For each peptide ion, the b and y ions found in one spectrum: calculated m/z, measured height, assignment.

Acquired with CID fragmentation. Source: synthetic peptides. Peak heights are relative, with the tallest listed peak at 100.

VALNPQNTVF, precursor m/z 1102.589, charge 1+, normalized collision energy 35
937.510,100 "b(9)"
932.484,5 "y(8)"
838.442,26 "b(8)"
819.400,15 "y(7)"
737.394,10 "b(7)"
705.357,61 "y(6)"
623.351,6 "b(6)"
495.293,2 "b(5)"
398.240,1 "b(4)"

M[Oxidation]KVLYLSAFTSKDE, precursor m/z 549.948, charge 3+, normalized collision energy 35
922.507,25 "b(8)"
884.400,7 "y(8)"
851.470,15 "b(7)"
797.368,7 "y(7)"
764.438,24 "b(6)"
750.901,100 "y(13)^2"
726.330,80 "y(6)"
693.378,78 "b(12)^2"
686.853,5 "y(12)^2"
651.353,14 "b(5)"
637.319,3 "y(11)^2"
629.331,29 "b(11)^2"
585.815,47 "b(10)^2"
580.777,25 "y(10)^2"
579.262,75 "y(5)"
535.291,31 "b(9)^2"
499.245,5 "y(9)^2"
488.290,5 "b(4)"
478.214,51 "y(4)"
461.757,47 "b(8)^2"
442.703,24 "y(8)^2"
426.238,29 "b(7)^2"
399.187,10 "y(7)^2"
391.182,31 "y(3)"
382.722,15 "b(6)^2"
375.206,2 "b(3)"
363.669,29 "y(6)^2"
326.180,2 "b(5)^2"
276.138,2 "b(2)"
263.087,14 "y(2)"

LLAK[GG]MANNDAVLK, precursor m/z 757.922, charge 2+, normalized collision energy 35
1368.730,11 "b(12)"
1288.668,5 "y(11)"
1255.646,15 "b(11)"
1217.631,4 "y(10)"
1156.578,5 "b(10)"
1085.541,7 "b(9)"
975.493,50 "y(9)"
970.514,2 "b(8)"
856.471,4 "b(7)"
844.452,37 "y(8)"
773.415,15 "y(7)"
742.428,11 "b(6)"
701.380,72 "y(12)^2"
684.869,2 "b(12)^2"
671.391,17 "b(5)"
659.372,12 "y(6)"
644.838,100 "y(11)^2"
628.327,28 "b(11)^2"
609.319,23 "y(10)^2"
578.793,2 "b(10)^2"
545.329,6 "y(5)"
540.350,15 "b(4)"
488.250,1 "y(9)^2"
485.761,1 "b(8)^2"
430.302,8 "y(4)"
428.739,3 "b(7)^2"
387.211,14 "y(7)^2"
359.265,5 "y(3)"
330.190,3 "y(6)^2"
298.213,2 "b(3)"
260.197,8 "y(2)"
227.175,2 "b(2)"

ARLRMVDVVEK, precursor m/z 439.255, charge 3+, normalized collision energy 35
589.319,2 "y(5)"
585.327,100 "b(10)^2"
544.810,11 "y(9)^2"
520.805,37 "b(9)^2"
474.292,6 "y(4)"
471.271,13 "b(8)^2"
421.737,41 "b(7)^2"
410.218,4 "y(7)^2"
375.224,3 "y(3)"
364.223,1 "b(6)^2"
314.689,1 "b(5)^2"
276.155,2 "y(2)"
249.169,2 "b(4)^2"
228.146,2 "b(2)"
171.118,2 "b(3)^2"
147.113,6 "y(1)"

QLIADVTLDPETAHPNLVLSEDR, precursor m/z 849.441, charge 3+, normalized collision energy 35
1209.629,2 "y(22)^2"
1186.603,2 "b(22)^2"
1179.612,4 "y(10)"
1153.087,26 "y(21)^2"
1096.545,45 "y(20)^2"
1064.568,1 "b(20)^2"
1061.027,37 "y(19)^2"
1042.553,19 "y(9)"
1021.052,2 "b(19)^2"
1003.513,39 "y(18)^2"
969.525,4 "b(9)"
964.510,2 "b(18)^2"
953.979,89 "y(17)^2"
945.500,1 "y(8)"
903.455,29 "y(16)^2"
831.457,16 "y(7)"
801.412,2 "b(15)^2"
789.400,100 "y(14)^2"
752.886,1 "b(14)^2"
741.414,3 "b(7)"
740.873,2 "y(13)^2"
718.373,4 "y(6)"
676.352,4 "y(12)^2"
640.366,5 "b(6)"
619.305,2 "y(5)"
590.309,2 "y(10)^2"
541.298,3 "b(5)"
521.780,2 "y(9)^2"
506.221,2 "y(4)"
355.234,5 "b(3)"
310.156,2 "y(5)^2"
290.146,1 "y(2)"

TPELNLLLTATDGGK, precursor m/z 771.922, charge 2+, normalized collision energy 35
1396.732,4 "b(14)"
1344.737,9 "y(13)"
1282.689,11 "b(12)"
1215.694,27 "y(12)"
1167.662,10 "b(11)"
1102.610,46 "y(11)"
1066.614,6 "b(10)"
995.577,6 "b(9)"
988.567,26 "y(10)"
894.529,19 "b(8)"
875.483,63 "y(9)"
781.445,9 "b(7)"
762.399,100 "y(8)"
721.398,15 "y(14)^2"
672.872,4 "y(13)^2"
668.361,21 "b(6)"
649.315,67 "y(7)"
555.277,10 "b(5)"
548.267,30 "y(6)"
477.230,17 "y(5)"
441.234,10 "b(4)"
376.183,20 "y(4)"
328.150,8 "b(3)"
261.156,10 "y(3)"

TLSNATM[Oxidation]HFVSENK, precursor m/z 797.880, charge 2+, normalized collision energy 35
1448.647,8 "b(13)"
1380.621,14 "y(12)"
1334.604,24 "b(12)"
1293.589,5 "y(11)"
1205.562,8 "b(11)"
1179.546,16 "y(10)"
1118.530,73 "b(10)"
1108.509,32 "y(9)"
1019.461,24 "b(9)"
1007.461,14 "y(8)"
872.393,11 "b(8)"
860.426,30 "y(7)"
747.356,8 "y(13)^2"
735.334,3 "b(7)"
724.827,5 "b(13)^2"
723.367,24 "y(6)"
690.814,100 "y(12)^2"
647.298,16 "y(11)^2"
590.277,5 "y(10)^2"
576.299,22 "y(5)"
554.758,5 "y(9)^2"
487.251,5 "b(5)"
477.230,57 "y(4)"
390.198,3 "y(3)"
261.156,11 "y(2)"

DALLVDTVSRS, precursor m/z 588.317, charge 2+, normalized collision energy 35
1070.584,13 "b(10)"
1060.600,13 "y(10)"
914.483,27 "b(9)"
876.479,33 "y(8)"
827.451,27 "b(8)"
763.394,67 "y(7)"
664.326,60 "y(6)"
549.299,27 "y(5)"
535.796,100 "b(10)^2"
530.803,33 "y(10)^2"
512.308,60 "b(5)"
495.285,20 "y(9)^2"
413.239,47 "b(4)"
349.183,27 "y(3)"
300.155,33 "b(3)"
262.151,20 "y(2)"

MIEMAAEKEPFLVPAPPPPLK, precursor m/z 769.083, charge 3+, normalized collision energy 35
1489.743,12 "b(13)"
1390.675,2 "b(12)"
1033.469,2 "b(9)"
1031.058,1 "y(19)^2"
915.566,3 "y(9)"
865.498,2 "y(16)^2"
829.979,7 "y(15)^2"
816.498,78 "y(8)"
776.332,2 "b(7)"
745.375,100 "b(13)^2"
719.445,2 "y(7)"
695.841,21 "b(12)^2"
648.408,13 "y(6)"
647.289,2 "b(6)"
639.299,2 "b(11)^2"
636.889,3 "y(12)^2"
576.252,1 "b(5)"
551.355,2 "y(5)"
458.287,3 "y(9)^2"
454.302,1 "y(4)"
408.753,27 "y(8)^2"
324.708,6 "y(6)^2"

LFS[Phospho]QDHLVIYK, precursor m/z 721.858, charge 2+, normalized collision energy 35
1296.602,25 "b(10)"
1182.555,14 "y(9)"
1133.539,43 "b(9)"
1020.455,47 "b(8)"
1015.557,67 "y(8)"
921.387,15 "b(7)"
887.499,18 "y(7)"
808.303,7 "b(6)"
772.472,36 "y(6)"
671.244,13 "b(5)"
665.316,18 "y(10)^2"
648.805,3 "b(10)^2"
635.413,25 "y(5)"
591.781,100 "y(9)^2"
556.217,8 "b(4)"
522.329,38 "y(4)"
510.731,2 "b(8)^2"
508.282,29 "y(8)^2"
461.197,3 "b(7)^2"
428.158,6 "b(3)"
423.260,68 "y(3)"
404.655,1 "b(6)^2"
386.739,1 "y(6)^2"
310.176,62 "y(2)"
261.160,6 "b(2)"

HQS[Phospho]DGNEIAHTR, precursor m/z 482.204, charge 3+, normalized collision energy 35
848.257,7 "b(7)"
719.214,2 "b(6)"
605.172,3 "b(5)"
597.347,8 "y(5)"
590.243,2 "y(10)^2"
585.222,3 "b(10)^2"
548.150,4 "b(4)"
506.744,3 "y(9)^2"
449.230,100 "y(8)^2"
433.123,5 "b(3)"
424.632,6 "b(7)^2"
420.720,1 "y(7)^2"
413.226,6 "y(3)"
363.698,1 "y(6)^2"
299.177,3 "y(5)^2"
276.167,2 "y(2)"
266.125,2 "b(2)"
242.635,3 "y(4)^2"
207.116,1 "y(3)^2"
175.119,2 "y(1)"

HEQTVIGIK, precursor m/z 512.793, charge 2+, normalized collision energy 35
887.520,81 "y(8)"
878.473,34 "b(8)"
765.389,43 "b(7)"
758.477,100 "y(7)"
708.367,19 "b(6)"
630.419,18 "y(6)"
595.283,18 "b(5)"
529.371,6 "y(5)"
496.215,6 "b(4)"
439.740,1 "b(8)^2"
430.302,17 "y(4)"
395.167,4 "b(3)"
383.198,6 "b(7)^2"
354.687,4 "b(6)^2"
317.218,26 "y(3)"
298.145,2 "b(5)^2"
267.109,44 "b(2)"
260.197,5 "y(2)"
147.113,3 "y(1)"